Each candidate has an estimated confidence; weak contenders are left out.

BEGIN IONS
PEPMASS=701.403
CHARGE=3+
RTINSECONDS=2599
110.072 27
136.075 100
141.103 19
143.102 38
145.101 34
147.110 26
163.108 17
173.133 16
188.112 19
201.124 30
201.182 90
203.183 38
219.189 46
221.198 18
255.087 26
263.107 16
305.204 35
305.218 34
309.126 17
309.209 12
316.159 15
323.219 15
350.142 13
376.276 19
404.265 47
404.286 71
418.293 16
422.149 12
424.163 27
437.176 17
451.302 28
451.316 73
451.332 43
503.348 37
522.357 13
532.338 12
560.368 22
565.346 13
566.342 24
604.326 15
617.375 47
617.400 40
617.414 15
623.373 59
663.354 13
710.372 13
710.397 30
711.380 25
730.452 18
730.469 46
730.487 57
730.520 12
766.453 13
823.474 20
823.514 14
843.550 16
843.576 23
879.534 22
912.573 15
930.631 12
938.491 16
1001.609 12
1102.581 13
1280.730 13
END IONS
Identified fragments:
imm(Y)	136.075
b1	404.286
y1	451.316
b2	503.348
b3	560.368
y2	566.342
b4	617.400
y3	623.373
y4	710.397
b5	730.469
y5	823.474
b6	843.550
b7-H2O	912.573
y6	938.491
Best candidate: [iTRAQ8plex]-VVGGLLSAYDLSGDK[iTRAQ8plex]
Assignment confidence: confident
Could also be: none found
Modified residues: an iTRAQ 8-plex tag on the N-terminus and an iTRAQ 8-plex tag on K15
Chemical formula: C80[13C]14H156N22[15N]2O29
Theoretical neutral mass: 2101.1880 Da
Bond coverage: 12 of 14
Precursor neutral mass: 2101.187 Da
Stretches of unproven order: S7-Y9

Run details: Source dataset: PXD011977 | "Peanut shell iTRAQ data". This one is from Arachis hypogaea. Experimental condition: run type: fraction series; material: shell; extract: high-pH reversed-phase peptide fraction; itraq channels: mixed treatment conditions. Protein digestion was performed with trypsin. The spectra were recorded on TripleTOF 5600.